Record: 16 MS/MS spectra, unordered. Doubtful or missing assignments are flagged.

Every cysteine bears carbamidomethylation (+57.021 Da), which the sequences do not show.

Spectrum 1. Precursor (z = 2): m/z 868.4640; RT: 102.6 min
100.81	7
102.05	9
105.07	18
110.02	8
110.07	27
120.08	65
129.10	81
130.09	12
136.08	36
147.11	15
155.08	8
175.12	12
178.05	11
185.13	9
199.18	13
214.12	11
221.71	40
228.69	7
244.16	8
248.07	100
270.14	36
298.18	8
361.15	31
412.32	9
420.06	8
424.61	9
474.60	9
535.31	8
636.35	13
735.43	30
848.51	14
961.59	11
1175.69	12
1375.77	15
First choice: SCIAEDVIIVTSSLTK (confidence 0.99)
Bonds covered: 9 of 15
Peaks accounted for: 248.07 -> b2, 129.10 -> y1-H2O, 361.15 -> b3, 735.43 -> y7, 1375.77 -> y13, 147.11 -> y1, 848.51 -> y8, 636.35 -> y6, 1175.69 -> y11, 130.09 -> y1-NH3, 961.59 -> y9, 102.05 -> Imm-E, 535.31 -> y5

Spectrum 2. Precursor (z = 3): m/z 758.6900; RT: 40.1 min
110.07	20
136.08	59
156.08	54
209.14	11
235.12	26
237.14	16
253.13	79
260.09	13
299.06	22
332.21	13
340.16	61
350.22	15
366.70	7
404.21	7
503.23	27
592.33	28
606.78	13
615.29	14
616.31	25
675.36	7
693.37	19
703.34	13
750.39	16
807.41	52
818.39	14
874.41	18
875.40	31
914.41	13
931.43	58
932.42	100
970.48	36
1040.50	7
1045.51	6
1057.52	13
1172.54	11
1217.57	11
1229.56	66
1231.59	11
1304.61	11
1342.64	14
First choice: HVINQTGGYSDGLGGN[Deamidated]SLYSPH (confidence 0.95)
Bonds covered: 19 of 21
Peaks accounted for: 932.42 -> y9, 253.13 -> y2, 1229.56 -> b12, 340.16 -> y3, 136.08 -> Imm-Y, 156.08 -> y1, 807.41 -> b8, 970.48 -> b9, 875.40 -> y8, 592.33 -> b5, 503.23 -> y4, 235.12 -> y2-H2O, 616.31 -> y5, 110.07 -> Imm-H, 693.37 -> b6, 750.39 -> b7, 237.14 -> b2, 350.22 -> b3, 1342.64 -> b13, 818.39 -> y7, 615.29 -> b12(2+), 914.41 -> y9-H2O, 260.09 -> int SDG, 332.21 -> b3-H2O, 703.34 -> y6, 1057.52 -> b10, 1172.54 -> b11, 1217.57 -> y12, 209.14 -> a2, 366.70 -> b7-H2O(2+), 1040.50 -> b10-NH3, 404.21 -> b8(2+), 675.36 -> b6-H2O, 1045.51 -> y10

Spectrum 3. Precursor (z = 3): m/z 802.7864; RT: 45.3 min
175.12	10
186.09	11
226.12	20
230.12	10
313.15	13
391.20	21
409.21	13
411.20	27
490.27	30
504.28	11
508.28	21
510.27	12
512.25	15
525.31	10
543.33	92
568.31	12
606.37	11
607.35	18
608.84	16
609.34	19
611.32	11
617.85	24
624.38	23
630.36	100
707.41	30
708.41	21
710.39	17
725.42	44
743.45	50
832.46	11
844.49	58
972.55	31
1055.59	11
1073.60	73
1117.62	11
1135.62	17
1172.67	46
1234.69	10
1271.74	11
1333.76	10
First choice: QPVTVVTPQGQVVTQTLSPGTIR (confidence 0.99)
Bonds covered: 13 of 22
Peaks accounted for: 630.36 -> y6, 543.33 -> y5, 1073.60 -> y10, 844.49 -> y8, 743.45 -> y7, 1172.67 -> y11, 725.42 -> b7, 972.55 -> y9, 707.41 -> b7-H2O, 411.20 -> int PQGQ, 624.38 -> b6, 508.28 -> b5-NH3, 226.12 -> b2, 609.34 -> int PQGQVV, 607.35 -> b6-NH3, 1135.62 -> b11, 409.21 -> b4-NH3, 510.27 -> int PQGQV, 606.37 -> b6-H2O, 832.46 -> y16-H2O(2+), 1117.62 -> b11-H2O, 1271.74 -> y12, 186.09 -> int QG, 1055.59 -> y10-H2O, 230.12 -> int TQ, 1333.76 -> b13, 1234.69 -> b12, 175.12 -> y1, 525.31 -> b5

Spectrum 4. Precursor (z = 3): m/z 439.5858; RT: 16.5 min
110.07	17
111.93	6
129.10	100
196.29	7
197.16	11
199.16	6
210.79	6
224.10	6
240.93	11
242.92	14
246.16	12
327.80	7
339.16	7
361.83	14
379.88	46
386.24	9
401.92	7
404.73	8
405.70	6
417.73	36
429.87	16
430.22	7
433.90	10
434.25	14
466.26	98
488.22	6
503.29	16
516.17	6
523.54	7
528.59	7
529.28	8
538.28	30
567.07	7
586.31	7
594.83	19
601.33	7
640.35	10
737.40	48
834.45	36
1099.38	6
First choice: KLGSPPPHKEAR (confidence 0.99)
Bonds covered: 8 of 11
Peaks accounted for: 466.26 -> y8(2+), 737.40 -> y6, 834.45 -> y7, 417.73 -> y7(2+), 538.28 -> y10(2+), 594.83 -> y11(2+), 110.07 -> Imm-H, 503.29 -> y4, 246.16 -> y2, 640.35 -> y5, 386.24 -> b4, 529.28 -> y10-H2O(2+), 339.16 -> int GSPP, 586.31 -> y11-NH3(2+)

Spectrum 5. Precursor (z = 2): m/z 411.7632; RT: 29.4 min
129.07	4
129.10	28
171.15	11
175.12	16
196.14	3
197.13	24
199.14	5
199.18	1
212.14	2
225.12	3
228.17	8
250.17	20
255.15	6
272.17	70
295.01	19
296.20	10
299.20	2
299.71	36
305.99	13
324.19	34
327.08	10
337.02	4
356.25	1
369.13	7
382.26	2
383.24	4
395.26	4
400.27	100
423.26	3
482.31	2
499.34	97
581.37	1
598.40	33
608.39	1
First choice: [Gln->pyro-Glu]-QIVVKPR (confidence 0.99)
Bonds covered: 6 of 6
Peaks accounted for: 400.27 -> y3, 499.34 -> y4, 272.17 -> y2, 299.71 -> y5(2+), 324.19 -> b3, 598.40 -> y5, 197.13 -> a2, 250.17 -> y4(2+), 175.12 -> y1, 171.15 -> int VV-CO, 296.20 -> a3, 228.17 -> int VK, 255.15 -> y2-NH3, 199.14 -> int VV, 395.26 -> a4, 383.24 -> y3-NH3, 423.26 -> b4, 225.12 -> b2, 382.26 -> y3-H2O, 482.31 -> y4-NH3, 356.25 -> y6(2+), 581.37 -> y5-NH3

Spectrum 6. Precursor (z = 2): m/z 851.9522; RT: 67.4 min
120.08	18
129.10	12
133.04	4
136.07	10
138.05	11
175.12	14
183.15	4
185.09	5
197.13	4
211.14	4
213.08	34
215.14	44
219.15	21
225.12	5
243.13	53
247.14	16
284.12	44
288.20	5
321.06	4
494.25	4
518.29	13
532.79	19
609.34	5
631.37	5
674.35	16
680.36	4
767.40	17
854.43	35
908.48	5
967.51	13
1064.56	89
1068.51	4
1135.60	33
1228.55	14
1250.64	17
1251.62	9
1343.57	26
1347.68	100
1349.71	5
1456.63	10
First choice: ELIPDAPLSSAAYSIR (confidence 0.99)
Bonds covered: 12 of 15
Peaks accounted for: 1347.68 -> y13, 1064.56 -> y10, 243.13 -> b2, 284.12 -> int PDA, 215.14 -> a2, 854.43 -> y8, 213.08 -> int PD, 1135.60 -> y11, 532.79 -> y10(2+), 767.40 -> y7, 1250.64 -> y12, 674.35 -> y13(2+), 175.12 -> y1, 967.51 -> y9, 136.07 -> Imm-Y, 225.12 -> b2-H2O, 288.20 -> y2, 609.34 -> y5, 185.09 -> int PD-CO, 680.36 -> y6, 211.14 -> int IP, 183.15 -> int IP-CO

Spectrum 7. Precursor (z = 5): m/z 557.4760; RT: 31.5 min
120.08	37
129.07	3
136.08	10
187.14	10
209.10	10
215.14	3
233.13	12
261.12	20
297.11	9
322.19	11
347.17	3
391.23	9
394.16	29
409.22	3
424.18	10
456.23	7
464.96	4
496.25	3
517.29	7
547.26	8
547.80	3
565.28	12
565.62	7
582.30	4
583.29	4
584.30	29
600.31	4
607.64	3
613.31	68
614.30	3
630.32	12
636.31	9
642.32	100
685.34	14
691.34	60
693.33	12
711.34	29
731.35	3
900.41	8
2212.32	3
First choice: AHLSSSQFSSGSQSSRDVTSSSRQIR with an M+1 precursor (confidence 0.90)
Bonds covered: 10 of 25
Peaks accounted for: 642.32 -> y18(3+), 613.31 -> y17(3+), 691.34 -> y19(3+), 120.08 -> Imm-F, 584.30 -> y16(3+), 711.34 -> b7, 565.28 -> b6-H2O, 693.33 -> b7-H2O, 322.19 -> b3, 209.10 -> b2, 517.29 -> y9(2+), 583.29 -> b6, 496.25 -> b5, 409.22 -> b4, 347.17 -> b7-H2O(2+)

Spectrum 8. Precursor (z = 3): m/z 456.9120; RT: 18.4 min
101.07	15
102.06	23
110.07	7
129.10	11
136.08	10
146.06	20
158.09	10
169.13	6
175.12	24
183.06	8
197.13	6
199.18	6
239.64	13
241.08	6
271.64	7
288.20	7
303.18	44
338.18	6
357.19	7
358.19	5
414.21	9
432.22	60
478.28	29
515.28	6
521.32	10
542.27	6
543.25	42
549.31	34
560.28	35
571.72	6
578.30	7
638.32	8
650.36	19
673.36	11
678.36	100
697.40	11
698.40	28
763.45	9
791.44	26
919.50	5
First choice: EPLRAELQEGAR (confidence 0.99)
Bonds covered: 6 of 11
Peaks accounted for: 678.36 -> b6-H2O, 432.22 -> y4, 303.18 -> y3, 543.25 -> y5-NH3, 560.28 -> y5, 549.31 -> b5-H2O, 478.28 -> b4-H2O, 791.44 -> b7-H2O, 175.12 -> y1, 102.06 -> a1, 101.07 -> Imm-Q, 239.64 -> b4-H2O(2+), 673.36 -> y6, 158.09 -> y1-NH3, 414.21 -> y4-H2O, 357.19 -> int RAE, 271.64 -> y5-H2O(2+), 542.27 -> y5-H2O, 515.28 -> y9(2+), 919.50 -> b8-H2O

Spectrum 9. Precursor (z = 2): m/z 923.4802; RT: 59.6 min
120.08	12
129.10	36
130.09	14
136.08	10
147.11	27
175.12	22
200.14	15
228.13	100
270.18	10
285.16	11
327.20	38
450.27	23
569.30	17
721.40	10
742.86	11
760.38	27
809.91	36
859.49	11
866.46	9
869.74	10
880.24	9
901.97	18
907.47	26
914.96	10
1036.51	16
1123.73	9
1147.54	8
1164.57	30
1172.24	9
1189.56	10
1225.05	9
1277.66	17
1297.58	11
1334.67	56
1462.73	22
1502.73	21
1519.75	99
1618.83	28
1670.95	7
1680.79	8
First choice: [Carbamyl]-ALVGQGLQEGERDFGVK (confidence 0.99)
Bonds covered: 12 of 16
Peaks accounted for: 228.13 -> b2, 1519.75 -> y14, 1334.67 -> y12, 327.20 -> b3, 809.91 -> y15(2+), 129.10 -> y1-H2O, 1164.57 -> y10, 1618.83 -> y15, 760.38 -> y14(2+), 147.11 -> y1, 907.47 -> y8, 450.27 -> y4, 1462.73 -> y13, 1502.73 -> y14-NH3, 569.30 -> b6, 1277.66 -> y11, 1036.51 -> y9, 200.14 -> a2, 130.09 -> y1-NH3, 120.08 -> Imm-F, 285.16 -> int VGQ, 721.40 -> y6, 270.18 -> int LVG, 914.96 -> parent-NH3(2+), 866.46 -> y16(2+), 1147.54 -> y10-NH3

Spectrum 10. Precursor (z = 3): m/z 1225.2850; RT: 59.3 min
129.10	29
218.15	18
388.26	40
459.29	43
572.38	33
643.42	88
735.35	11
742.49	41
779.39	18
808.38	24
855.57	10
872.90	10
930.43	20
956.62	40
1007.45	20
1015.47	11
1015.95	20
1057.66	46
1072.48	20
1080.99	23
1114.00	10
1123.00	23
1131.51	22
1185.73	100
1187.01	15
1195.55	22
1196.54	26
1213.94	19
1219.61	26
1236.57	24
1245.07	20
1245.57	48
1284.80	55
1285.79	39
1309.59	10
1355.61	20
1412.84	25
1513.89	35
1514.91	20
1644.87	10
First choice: GMKPHDIFEANDLFENGNMTQVQTTLVALAGLAK (confidence 0.99)
Bonds covered: 18 of 33
Peaks accounted for: 1185.73 -> y12, 643.42 -> y7, 1284.80 -> y13, 1245.57 -> b22(2+) isotope, 1057.66 -> y11, 459.29 -> y5, 742.49 -> y8, 388.26 -> y4, 956.62 -> y10, 1513.89 -> y15, 572.38 -> y6, 129.10 -> y1-H2O, 1219.61 -> parent-NH3(3+), 1412.84 -> y14, 1236.57 -> b22-NH3(2+), 808.38 -> b14(2+), 1123.00 -> b20-NH3(2+), 1080.99 -> b19(2+), 1131.51 -> b20(2+), 1195.55 -> b21(2+), 1245.07 -> b22(2+), 1355.61 -> b12, 1072.48 -> b19-NH3(2+), 218.15 -> y2, 779.39 -> b7, 1187.01 -> b21-NH3(2+), 1015.47 -> b18(2+), 855.57 -> y9, 872.90 -> b15(2+)

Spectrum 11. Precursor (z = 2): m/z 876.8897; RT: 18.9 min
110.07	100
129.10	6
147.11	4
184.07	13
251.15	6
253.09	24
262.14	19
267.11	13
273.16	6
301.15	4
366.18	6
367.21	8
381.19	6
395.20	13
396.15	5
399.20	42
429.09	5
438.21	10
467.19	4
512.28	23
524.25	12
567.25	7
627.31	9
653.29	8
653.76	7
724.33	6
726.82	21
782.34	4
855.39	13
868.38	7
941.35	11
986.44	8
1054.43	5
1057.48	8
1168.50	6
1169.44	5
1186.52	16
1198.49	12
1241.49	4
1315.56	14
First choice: [Carbamyl]-TGVHEEATEEDIHDK (confidence 0.99)
Bonds covered: 11 of 14
Peaks accounted for: 110.07 -> Imm-H, 399.20 -> y3, 253.09 -> int HD, 512.28 -> y4, 726.82 -> y12(2+), 262.14 -> y2, 1186.52 -> y10, 1315.56 -> y11, 184.07 -> b2-H2O, 267.11 -> int HE, 438.21 -> b4, 627.31 -> y5, 1057.48 -> y9, 986.44 -> y8, 868.38 -> b8, 567.25 -> b5, 129.10 -> y1-H2O, 366.18 -> int VHE, 273.16 -> a3, 381.19 -> y3-H2O, 1168.50 -> y10-H2O, 251.15 -> int IH, 396.15 -> int HEE, 1241.49 -> b11, 147.11 -> y1, 301.15 -> b3, 467.19 -> int HEEA

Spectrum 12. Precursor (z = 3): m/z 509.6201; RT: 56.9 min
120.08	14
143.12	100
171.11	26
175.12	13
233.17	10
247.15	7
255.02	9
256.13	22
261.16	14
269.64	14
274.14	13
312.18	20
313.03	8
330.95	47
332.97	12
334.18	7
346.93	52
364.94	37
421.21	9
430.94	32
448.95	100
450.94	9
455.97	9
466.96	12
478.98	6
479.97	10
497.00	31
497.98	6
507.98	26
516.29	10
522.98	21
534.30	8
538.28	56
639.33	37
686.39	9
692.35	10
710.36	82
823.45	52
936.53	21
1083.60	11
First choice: GLSSVFLIATPEHR (confidence 0.99)
Bonds covered: 9 of 13
Peaks accounted for: 143.12 -> a2, 710.36 -> y6, 538.28 -> y4, 823.45 -> y7, 639.33 -> y5, 171.11 -> b2, 256.13 -> int SSV-H2O, 936.53 -> y8, 312.18 -> y2, 261.16 -> int FL, 269.64 -> y4(2+), 120.08 -> Imm-F, 175.12 -> y1, 274.14 -> int SSV, 1083.60 -> y9, 233.17 -> int FL-CO, 692.35 -> y6-H2O, 686.39 -> b7-H2O, 421.21 -> int SSVF, 334.18 -> int SVF, 247.15 -> int VF

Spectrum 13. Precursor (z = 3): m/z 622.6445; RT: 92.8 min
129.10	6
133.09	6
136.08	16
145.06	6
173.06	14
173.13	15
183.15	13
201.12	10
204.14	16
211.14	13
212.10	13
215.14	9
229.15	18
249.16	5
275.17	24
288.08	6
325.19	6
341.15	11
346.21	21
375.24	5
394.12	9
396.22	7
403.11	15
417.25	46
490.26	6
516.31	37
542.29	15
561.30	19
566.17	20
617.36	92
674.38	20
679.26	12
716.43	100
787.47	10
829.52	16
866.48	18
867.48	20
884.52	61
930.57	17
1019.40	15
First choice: GDDDYIEQTLVTVAAAGK (confidence 0.99)
Bonds covered: 14 of 17
Peaks accounted for: 716.43 -> y8, 617.36 -> y7, 417.25 -> y5, 516.31 -> y6, 275.17 -> y3, 346.21 -> y4, 566.17 -> b5, 930.57 -> y10, 136.08 -> Imm-Y, 204.14 -> y2, 829.52 -> y9, 1019.40 -> b9-H2O, 403.11 -> b4, 173.13 -> int VT-CO, 173.06 -> b2, 679.26 -> b6, 201.12 -> int VT, 215.14 -> int TL, 394.12 -> int DDY, 288.08 -> b3, 145.06 -> a2, 129.10 -> y1-H2O

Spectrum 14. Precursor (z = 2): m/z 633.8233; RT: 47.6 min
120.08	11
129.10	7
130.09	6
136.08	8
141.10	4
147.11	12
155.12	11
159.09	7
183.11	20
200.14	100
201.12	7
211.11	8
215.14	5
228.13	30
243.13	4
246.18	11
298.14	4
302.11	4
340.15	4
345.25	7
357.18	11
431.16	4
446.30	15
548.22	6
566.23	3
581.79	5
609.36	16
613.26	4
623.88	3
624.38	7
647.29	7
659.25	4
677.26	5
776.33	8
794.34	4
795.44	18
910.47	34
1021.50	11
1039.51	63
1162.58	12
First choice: NLEDWYTVVK (confidence 0.99)
Bonds covered: 8 of 9
Peaks accounted for: 200.14 -> a2, 1039.51 -> y8, 910.47 -> y7, 228.13 -> b2, 183.11 -> int TV-H2O, 795.44 -> y6, 609.36 -> y5, 446.30 -> y4, 147.11 -> y1, 246.18 -> y2, 357.18 -> b3, 1021.50 -> y8-H2O, 136.08 -> Imm-Y, 211.11 -> b2-NH3, 345.25 -> y3, 201.12 -> int TV, 159.09 -> Imm-W, 129.10 -> y1-H2O, 130.09 -> y1-NH3, 215.14 -> int LE-CO, 340.15 -> b3-NH3, 243.13 -> int LE, 431.16 -> int EDW, 302.11 -> int DW, 566.23 -> int DWYT

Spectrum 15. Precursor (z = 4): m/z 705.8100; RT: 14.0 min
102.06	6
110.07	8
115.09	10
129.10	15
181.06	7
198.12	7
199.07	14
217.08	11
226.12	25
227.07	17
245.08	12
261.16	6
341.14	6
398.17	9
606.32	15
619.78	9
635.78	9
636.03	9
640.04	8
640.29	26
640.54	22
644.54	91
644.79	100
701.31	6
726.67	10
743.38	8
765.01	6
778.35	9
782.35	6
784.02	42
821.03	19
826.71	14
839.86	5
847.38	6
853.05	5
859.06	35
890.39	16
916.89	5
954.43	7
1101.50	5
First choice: EDPQGDAAQKTDTSHHDQDHPTFNK with an M+1 precursor (confidence 0.65); or EDPQ[Deamidated]GDAAQKTDTSHHDQDHPTFNK (confidence 0.15); or EDPQGDAAQ[Deamidated]KTDTSHHDQDHPTFNK (confidence 0.10)
Peaks accounted for, assuming the first: 644.79 -> y23(4+) isotope, 644.54 -> y23(4+), 784.02 -> y21(3+), 859.06 -> y23(3+), 227.07 -> b2-H2O, 890.39 -> y15(2+), 606.32 -> y5, 129.10 -> y1-H2O, 826.71 -> y22(3+), 245.08 -> b2, 217.08 -> a2, 726.67 -> y19(3+), 619.78 -> y10(2+), 398.17 -> int DPQG, 110.07 -> Imm-H, 743.38 -> y6, 954.43 -> y16(2+), 765.01 -> y20(3+), 701.31 -> parent-NH3(4+), 782.35 -> y13(2+), 261.16 -> y2, 341.14 -> int DPQ, 102.06 -> a1, 1101.50 -> y9, 839.86 -> y14(2+)

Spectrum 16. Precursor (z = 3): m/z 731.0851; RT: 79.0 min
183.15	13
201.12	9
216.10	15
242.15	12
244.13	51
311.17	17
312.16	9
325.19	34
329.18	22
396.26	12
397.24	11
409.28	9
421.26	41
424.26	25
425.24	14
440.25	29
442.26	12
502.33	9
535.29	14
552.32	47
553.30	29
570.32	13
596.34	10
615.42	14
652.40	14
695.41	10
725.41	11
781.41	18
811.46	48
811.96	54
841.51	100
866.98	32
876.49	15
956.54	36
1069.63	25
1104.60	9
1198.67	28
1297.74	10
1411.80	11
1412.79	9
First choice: QSLLQPLNVEIDPEIQKVK (confidence 0.99)
Bonds covered: 11 of 18
Peaks accounted for: 841.51 -> y7, 811.96 -> y14(2+) isotope, 811.46 -> y14(2+), 552.32 -> b5-H2O, 421.26 -> y7(2+), 956.54 -> y8, 325.19 -> int PLN, 866.98 -> y15-NH3(2+), 553.30 -> b5-NH3, 1198.67 -> y10, 1069.63 -> y9, 424.26 -> b4-H2O, 329.18 -> b3, 311.17 -> b3-H2O, 216.10 -> b2, 876.49 -> b8-H2O, 425.24 -> b4-NH3, 615.42 -> y5, 570.32 -> b5, 242.15 -> int LQ, 442.26 -> b4, 725.41 -> parent-NH3(3+), 695.41 -> int PEIQKV, 1297.74 -> y11, 596.34 -> int PEIQK, 502.33 -> y4, 1104.60 -> b10-H2O, 312.16 -> b3-NH3, 201.12 -> int SL

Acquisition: Biological source: Homo sapiens. The peptide ions were fragmented by HCD.